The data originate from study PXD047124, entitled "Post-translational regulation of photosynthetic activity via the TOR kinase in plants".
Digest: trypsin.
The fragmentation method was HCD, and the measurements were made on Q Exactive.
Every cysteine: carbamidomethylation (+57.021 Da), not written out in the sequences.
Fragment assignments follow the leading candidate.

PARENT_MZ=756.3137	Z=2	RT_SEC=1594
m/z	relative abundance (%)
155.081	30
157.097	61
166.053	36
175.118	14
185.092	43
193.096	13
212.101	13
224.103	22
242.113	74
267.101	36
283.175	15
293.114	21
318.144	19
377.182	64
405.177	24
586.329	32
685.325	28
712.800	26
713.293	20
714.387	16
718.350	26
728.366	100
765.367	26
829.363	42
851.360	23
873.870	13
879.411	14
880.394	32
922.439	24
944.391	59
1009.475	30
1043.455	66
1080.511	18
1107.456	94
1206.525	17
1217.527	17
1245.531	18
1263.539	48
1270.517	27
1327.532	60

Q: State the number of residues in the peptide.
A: A total of 12 residues.

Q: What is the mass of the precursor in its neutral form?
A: 1510.613 Da, obtained as 2 × (m/z − 1.00728).

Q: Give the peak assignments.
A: 166.05 is y1 +M(+15.99), 267.10 is y2 +T, 829.36 is y6, 944.39 is y7 +D, 1107.46 is y8 +Y, 1270.52 is y9 +Y, 1327.53 is y10 +G, 712.80 is y11^2 +P, 185.09 is b2 +SP, 242.11 is b3 +G, 405.18 is b4 +Y, 1245.53 is b10, 765.37 is y6-64, 880.39 is y7-64, 1043.46 is y8-64, 1206.53 is y9-64, 1263.54 is y10-64, 224.10 is b3-18, 157.10 is a2, 377.18 is a4, 1217.53 is a10, 155.08 is internal PG, 318.14 is internal PGY

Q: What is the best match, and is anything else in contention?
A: SPGYYDGRYWTM(+15.99) (confident, 99%)

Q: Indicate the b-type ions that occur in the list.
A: b2, b3, b4 and b10.

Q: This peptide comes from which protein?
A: Ribulose bisphosphate carboxylase small subunit, chloroplastic 1 (RBCS1, P69250, Nicotiana sylvestris), residues 115 to 126; number of other genes with the same peptide: 13.

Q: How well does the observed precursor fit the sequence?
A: Taking 756.3166 as the calculated m/z, the error equals -3.9 ppm.